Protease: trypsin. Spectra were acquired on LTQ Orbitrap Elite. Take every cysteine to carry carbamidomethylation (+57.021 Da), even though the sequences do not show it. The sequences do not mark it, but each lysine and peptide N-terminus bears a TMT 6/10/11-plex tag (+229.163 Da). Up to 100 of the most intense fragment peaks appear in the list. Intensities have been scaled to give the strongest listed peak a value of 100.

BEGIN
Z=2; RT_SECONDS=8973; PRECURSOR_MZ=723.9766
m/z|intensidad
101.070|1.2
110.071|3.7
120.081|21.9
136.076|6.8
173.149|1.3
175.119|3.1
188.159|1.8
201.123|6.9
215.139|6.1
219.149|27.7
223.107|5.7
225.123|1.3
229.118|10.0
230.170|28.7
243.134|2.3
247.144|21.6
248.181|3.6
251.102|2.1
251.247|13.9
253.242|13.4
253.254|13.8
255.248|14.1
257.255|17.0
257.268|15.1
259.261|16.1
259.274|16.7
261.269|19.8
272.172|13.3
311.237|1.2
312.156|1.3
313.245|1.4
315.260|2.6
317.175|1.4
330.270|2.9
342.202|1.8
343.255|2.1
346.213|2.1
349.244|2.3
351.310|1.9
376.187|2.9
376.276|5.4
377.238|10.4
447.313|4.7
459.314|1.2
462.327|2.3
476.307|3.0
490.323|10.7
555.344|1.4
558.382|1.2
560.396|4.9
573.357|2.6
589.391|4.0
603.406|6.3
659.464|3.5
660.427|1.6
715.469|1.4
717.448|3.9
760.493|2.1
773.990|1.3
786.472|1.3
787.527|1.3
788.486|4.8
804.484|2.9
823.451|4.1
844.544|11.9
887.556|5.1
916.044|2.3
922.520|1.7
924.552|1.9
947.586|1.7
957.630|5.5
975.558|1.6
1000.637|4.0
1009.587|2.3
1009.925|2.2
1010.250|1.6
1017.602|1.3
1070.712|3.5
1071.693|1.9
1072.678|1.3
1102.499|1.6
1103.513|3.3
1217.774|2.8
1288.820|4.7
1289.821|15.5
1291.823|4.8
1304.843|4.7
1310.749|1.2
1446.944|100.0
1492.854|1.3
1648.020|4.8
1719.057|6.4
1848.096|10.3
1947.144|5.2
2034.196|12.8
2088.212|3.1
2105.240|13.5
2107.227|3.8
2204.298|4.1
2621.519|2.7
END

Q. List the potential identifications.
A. FLIGQVIAK, probability 99%

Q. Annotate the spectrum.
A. 101.07 [imm Q]; 120.08 [imm F]; 230.17 [whole tag]; 349.24 [a1]; 376.28 [y1]; 377.24 [b1]; 447.31 [y2]; 462.33 [a2]; 490.32 [b2]; 560.40 [y3]; 603.41 [b3]; 659.46 [y4]; 660.43 [b4]; 715.47 [parent-17^2+]; 760.49 [a5]; 787.53 [y5]; 788.49 [b5]; 844.54 [y6]; 887.56 [b6]; 957.63 [y7]; 1000.64 [b7]; 1070.71 [y8]; 1446.94 [parent]

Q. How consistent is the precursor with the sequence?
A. Calc. m/z 723.9761, error +0.7 ppm.